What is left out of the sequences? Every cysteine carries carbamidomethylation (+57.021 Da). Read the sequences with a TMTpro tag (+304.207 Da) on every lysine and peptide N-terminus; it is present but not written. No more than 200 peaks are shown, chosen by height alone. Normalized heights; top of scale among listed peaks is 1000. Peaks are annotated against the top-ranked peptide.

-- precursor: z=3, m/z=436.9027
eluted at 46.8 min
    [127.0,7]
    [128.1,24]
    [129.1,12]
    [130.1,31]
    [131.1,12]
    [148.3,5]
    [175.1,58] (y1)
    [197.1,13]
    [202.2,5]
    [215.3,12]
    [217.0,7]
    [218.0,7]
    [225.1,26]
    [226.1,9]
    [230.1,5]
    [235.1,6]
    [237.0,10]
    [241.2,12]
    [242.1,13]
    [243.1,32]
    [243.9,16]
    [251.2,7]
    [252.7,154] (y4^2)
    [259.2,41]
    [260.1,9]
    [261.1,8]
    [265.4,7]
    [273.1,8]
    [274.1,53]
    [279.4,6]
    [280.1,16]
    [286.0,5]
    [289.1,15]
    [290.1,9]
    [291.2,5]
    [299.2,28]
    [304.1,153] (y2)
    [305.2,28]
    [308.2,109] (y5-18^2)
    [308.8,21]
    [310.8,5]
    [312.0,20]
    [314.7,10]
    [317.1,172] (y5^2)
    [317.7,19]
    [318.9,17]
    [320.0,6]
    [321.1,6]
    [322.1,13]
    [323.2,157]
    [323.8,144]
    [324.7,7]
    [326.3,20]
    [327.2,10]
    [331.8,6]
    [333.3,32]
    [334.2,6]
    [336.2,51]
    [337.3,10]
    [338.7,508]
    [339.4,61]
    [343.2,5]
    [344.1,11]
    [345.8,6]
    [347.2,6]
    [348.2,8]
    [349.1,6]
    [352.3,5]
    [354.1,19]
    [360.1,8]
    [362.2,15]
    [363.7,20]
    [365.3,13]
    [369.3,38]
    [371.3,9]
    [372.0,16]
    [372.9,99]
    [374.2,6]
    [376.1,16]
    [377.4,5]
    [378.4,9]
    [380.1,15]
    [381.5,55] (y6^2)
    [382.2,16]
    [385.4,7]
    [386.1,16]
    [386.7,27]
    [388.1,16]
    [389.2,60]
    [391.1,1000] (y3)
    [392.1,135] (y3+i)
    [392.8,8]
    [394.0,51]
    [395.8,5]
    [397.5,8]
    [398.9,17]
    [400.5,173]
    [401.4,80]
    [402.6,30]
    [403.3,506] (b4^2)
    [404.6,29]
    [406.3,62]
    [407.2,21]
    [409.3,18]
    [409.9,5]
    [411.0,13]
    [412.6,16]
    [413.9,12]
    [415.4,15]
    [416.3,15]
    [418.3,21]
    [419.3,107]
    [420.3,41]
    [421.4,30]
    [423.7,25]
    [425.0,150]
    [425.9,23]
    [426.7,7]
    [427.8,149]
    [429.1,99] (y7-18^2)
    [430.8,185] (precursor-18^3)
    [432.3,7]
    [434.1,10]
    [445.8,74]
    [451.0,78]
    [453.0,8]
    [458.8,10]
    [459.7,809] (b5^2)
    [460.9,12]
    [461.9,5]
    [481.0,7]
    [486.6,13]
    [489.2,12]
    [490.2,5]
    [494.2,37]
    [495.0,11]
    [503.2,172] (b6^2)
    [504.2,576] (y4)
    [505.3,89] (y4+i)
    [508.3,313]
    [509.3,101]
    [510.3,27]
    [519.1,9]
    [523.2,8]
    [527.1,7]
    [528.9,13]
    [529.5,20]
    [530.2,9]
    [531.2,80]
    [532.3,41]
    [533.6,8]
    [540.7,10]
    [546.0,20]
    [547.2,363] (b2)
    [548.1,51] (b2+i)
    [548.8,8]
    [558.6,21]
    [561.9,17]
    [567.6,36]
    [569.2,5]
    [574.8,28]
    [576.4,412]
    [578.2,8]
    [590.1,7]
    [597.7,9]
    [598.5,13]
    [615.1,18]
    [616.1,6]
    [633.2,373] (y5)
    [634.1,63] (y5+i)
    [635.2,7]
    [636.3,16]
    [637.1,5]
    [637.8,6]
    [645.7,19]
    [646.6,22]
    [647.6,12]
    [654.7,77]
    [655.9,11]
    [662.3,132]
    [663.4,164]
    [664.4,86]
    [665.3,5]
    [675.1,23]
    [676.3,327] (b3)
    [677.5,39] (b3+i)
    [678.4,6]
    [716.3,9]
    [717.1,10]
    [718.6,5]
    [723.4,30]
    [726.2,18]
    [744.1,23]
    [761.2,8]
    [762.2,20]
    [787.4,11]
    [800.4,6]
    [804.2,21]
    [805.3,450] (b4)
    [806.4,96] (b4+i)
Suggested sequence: ELEEISER
Match confidence: 50%
Other contenders: ELEELSER (50%)
Mass alone cannot separate the I and L versions.
Neutral mass: 1307.686 Da

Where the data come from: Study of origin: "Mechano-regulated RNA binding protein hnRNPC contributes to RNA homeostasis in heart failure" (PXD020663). The sample derives from Homo sapiens. Protein digestion was performed with trypsin. Which instrument and fragmentation? Orbitrap Fusion Lumos and CID. MS2 resolution: low (0.5 m/z tolerance).